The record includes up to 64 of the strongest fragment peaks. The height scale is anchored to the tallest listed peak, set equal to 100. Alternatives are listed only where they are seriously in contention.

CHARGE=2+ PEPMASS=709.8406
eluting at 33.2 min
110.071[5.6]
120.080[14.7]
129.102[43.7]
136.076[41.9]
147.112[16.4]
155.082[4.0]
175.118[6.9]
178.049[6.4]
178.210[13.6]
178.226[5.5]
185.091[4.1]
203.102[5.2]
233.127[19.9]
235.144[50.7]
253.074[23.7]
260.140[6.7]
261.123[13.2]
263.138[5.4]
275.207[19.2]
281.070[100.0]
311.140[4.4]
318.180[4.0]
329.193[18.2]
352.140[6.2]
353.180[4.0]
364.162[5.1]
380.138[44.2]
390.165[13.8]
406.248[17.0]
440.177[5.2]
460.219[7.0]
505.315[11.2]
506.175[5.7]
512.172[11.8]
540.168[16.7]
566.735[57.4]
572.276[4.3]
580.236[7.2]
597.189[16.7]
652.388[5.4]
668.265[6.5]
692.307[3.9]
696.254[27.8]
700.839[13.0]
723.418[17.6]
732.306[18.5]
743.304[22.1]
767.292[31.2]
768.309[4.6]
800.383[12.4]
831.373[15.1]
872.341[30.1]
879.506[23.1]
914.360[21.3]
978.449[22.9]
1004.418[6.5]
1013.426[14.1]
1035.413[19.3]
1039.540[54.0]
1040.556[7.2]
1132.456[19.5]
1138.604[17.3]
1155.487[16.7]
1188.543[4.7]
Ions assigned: Imm-H at 110.071, Imm-F at 120.080, y1-H2O at 129.102, y1 at 147.112, a2 at 253.074, internal-MK at 260.140, y2 at 275.207, b2 at 281.070, internal-VAF at 318.180, a3 at 352.140, b3 at 380.138, y3 at 406.248, y4 at 505.315, a4 at 512.172, b4 at 540.168, b5 at 597.189, y5 at 652.388, a6 at 668.265, b6 at 696.254, parent-H2O 2+ at 700.839, y6 at 723.418, b7 at 767.292, b7 iso1 at 768.309, y8 at 879.506, b8 at 914.360, b9 at 1013.426, y9 at 1039.540, y9 iso1 at 1040.556, y10 at 1138.604
Assignment: C(+39.99)HVC(+57.02)GVAFVMKK
Conf.: 75%
Alternative assignments: other (prob. 25%)
Observed mass: 1417.667 Da

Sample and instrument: MS2 spectra: HCD, acquired on Orbitrap Fusion ETD. The sample consists of synthetic peptides.